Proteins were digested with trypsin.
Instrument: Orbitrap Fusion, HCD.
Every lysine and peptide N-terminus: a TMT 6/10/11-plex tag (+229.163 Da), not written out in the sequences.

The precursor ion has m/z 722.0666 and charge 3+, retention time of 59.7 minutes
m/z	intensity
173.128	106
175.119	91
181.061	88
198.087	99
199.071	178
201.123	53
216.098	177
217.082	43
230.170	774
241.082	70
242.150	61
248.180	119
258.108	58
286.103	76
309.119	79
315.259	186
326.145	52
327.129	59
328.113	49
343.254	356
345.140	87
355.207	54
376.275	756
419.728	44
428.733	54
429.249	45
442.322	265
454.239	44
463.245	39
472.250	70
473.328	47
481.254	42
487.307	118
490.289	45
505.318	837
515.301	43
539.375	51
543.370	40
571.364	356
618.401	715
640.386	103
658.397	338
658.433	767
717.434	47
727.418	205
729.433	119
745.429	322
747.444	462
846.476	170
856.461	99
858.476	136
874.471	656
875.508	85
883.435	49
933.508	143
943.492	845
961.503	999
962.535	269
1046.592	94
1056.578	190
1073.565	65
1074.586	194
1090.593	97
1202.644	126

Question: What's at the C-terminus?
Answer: The residue is lysine (K).

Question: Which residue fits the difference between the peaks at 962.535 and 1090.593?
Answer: A residue mass of 128.059, that of glutamine (Q), matches the observed gap of 128.058.

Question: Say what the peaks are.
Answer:
376.275  y1 +K
505.318  y2 +E
618.401  y3 +L
747.444  y4 +E
875.508  y5 +Q
962.535  y6 +S
1090.593  y7 +Q
343.254  b1 +I
442.322  b2 +V
571.364  b3 +E
658.397  b4 +S
745.429  b5 +S
874.471  b6 +E
961.503  b7 +S
1074.586  b8 +I
1202.644  b9 +Q
487.307  y2-H2O
729.433  y4-H2O
858.476  y5-NH3
429.249  y5-H2O++
1073.565  y7-NH3
640.386  b4-H2O
727.418  b5-H2O
856.461  b6-H2O
943.492  b7-H2O
1056.578  b8-H2O
315.259  a1
543.370  a3
717.434  a5
846.476  a6
933.508  a7
1046.592  a8
173.128  internal SI-CO
198.087  internal QS-H2O
199.071  internal ES-H2O
201.123  internal SI
216.098  internal QS
217.082  internal ES
242.150  internal IQ
258.108  internal QE
327.129  internal SQE-H2O
345.140  internal SQE
230.170  tag ion

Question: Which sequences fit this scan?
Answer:
1. IVESSESIQSQELEK, confident, 99%